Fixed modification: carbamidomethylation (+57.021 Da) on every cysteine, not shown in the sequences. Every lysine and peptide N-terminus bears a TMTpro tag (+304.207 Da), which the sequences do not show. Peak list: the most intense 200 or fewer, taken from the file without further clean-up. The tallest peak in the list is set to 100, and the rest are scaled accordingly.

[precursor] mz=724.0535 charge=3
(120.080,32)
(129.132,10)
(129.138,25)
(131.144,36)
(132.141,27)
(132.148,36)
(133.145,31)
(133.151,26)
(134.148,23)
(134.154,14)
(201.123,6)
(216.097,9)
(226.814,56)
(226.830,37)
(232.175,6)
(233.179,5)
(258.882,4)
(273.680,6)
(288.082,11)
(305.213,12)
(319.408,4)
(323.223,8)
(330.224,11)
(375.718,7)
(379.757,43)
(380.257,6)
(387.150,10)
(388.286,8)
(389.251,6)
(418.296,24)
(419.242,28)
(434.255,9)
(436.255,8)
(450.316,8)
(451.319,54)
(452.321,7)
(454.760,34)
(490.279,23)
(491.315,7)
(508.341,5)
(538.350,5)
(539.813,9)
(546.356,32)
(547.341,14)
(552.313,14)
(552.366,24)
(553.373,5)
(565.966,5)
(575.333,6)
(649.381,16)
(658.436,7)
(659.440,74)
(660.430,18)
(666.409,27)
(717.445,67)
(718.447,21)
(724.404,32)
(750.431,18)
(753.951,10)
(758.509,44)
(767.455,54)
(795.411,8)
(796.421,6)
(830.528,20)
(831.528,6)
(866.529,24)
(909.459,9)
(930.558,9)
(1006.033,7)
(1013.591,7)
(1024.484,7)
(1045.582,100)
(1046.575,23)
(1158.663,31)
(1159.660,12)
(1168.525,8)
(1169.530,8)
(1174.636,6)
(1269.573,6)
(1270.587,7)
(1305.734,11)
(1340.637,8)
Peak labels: y3 = 389.251, y4 = 552.313, y6 = 795.411, y7 = 909.459, y8 = 1024.484, y10 = 1168.525, y11 = 1269.573, y12 = 1340.637, b1 = 434.255, b2 = 547.341, b3 = 660.430, b4 = 717.445, b5 = 830.528, whole tag = 305.213, tag reporter = 129.132, tag reporter = 129.138, tag reporter = 131.144, tag reporter = 132.141, tag reporter = 132.148, tag reporter = 133.145, tag reporter = 133.151, tag reporter = 134.148, tag reporter = 134.154, b4 13C = 718.447, y6 13C = 796.421, b5 13C = 831.528, y10 13C = 1169.530, y11 13C = 1270.587
Best hit: ELLGLATGSDNGWYTLR - 0.99
Calculated monoisotopic mass: 2169.1391 Da; Precursor error: -0.2 ppm; Measured neutral mass: 2169.139 Da
Likely co-fragmented peptide: IQLVGDDLFVTNTK (3+, m/z 724.42): y1 = 451.319, b2 = 546.356, y2 = 552.366, b3 = 659.440, y3 = 666.409, b4 = 758.509, y4 = 767.455, y5 = 866.529, b6 = 930.558, y6 = 1013.591, b7 = 1045.582, b8 = 1158.663, b9 = 1305.734

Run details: The proteins were cleaved with trypsin. Acquired on Orbitrap Fusion Lumos.